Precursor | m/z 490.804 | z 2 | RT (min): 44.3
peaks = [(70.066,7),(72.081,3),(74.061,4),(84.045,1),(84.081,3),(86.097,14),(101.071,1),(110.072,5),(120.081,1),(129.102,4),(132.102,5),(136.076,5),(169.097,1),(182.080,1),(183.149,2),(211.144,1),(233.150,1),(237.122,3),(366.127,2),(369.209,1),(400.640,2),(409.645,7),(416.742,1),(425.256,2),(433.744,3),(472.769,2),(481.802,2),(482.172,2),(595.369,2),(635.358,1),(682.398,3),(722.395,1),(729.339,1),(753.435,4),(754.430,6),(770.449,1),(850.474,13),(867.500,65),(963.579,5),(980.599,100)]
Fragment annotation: 132.102 y1 +L, 770.449 y7, 867.500 y8 +P, 211.144 b2 +LP, 369.209 b4 +AS, 425.256 b8^2, 595.369 y5-NH3, 682.398 y6-NH3, 753.435 y7-NH3, 850.474 y8-NH3, 416.742 b8-NH3^2, 183.149 a2, 481.802 prec-H2O^2, 980.599 prec, 169.097 internal PA, 70.066 immonium P, 86.097 immonium L/I
Best match: LPASPRARL
ID confidence: 95%
Close rivals: none
Modified residues: none | Formula: C43H77N15O11 | Calculated monoisotopic mass: 979.5927 Da | Share of listed intensity explained: 78% | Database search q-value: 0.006 | Protein: MAP7 domain-containing protein 1 (MAP7D1, Q3KQU3) | Protein positions: 443-451 | Taxon: Homo sapiens | Precursor neutral mass: 979.593 Da

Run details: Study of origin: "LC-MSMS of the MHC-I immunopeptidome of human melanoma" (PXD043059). Organism: Homo sapiens. Experimental condition: extract: MHC class I immunoprecipitated peptides. The workflow contained no protease digestion step. Acquired on orbitrap.